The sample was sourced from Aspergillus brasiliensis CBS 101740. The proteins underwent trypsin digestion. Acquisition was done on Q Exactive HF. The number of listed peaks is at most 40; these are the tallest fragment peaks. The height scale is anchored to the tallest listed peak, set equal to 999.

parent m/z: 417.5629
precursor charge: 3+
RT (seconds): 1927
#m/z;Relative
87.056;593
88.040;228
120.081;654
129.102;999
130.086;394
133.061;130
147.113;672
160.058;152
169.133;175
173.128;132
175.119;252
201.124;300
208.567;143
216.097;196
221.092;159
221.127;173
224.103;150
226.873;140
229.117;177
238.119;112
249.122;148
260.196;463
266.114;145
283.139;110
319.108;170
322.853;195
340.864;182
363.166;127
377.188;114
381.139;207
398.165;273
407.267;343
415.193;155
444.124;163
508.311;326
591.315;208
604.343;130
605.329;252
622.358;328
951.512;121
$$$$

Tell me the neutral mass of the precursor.
Neutral mass = 3 × (m/z − 1.00728) = 1249.667 Da.

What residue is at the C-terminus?
Lysine, written K.

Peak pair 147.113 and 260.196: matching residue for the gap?
Taking the difference yields 113.083, in agreement with leucine or isoleucine (L/I), residue mass 113.084.

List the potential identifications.
NGKDLTNTFLK (99%)

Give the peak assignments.
a1 = 87.06; imm D = 88.04; imm F = 120.08; y1-H2O = 129.10; y1-NH3 = 130.09; y1 = 147.11; int. DL-CO = 201.12; int. TN = 216.10; int. TF-CO = 221.13; int. DL = 229.12; int. TF = 249.12; y2 = 260.20; b3-NH3 = 283.14; int. NTF = 363.17; b4-NH3 = 398.17; y3 = 407.27; b4 = 415.19; y4 = 508.31; y5-H2O = 604.34; y5-NH3 = 605.33; y5 = 622.36; y8 = 951.51

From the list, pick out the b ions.
b4.

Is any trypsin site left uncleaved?
Yes: after K3 (1 in all).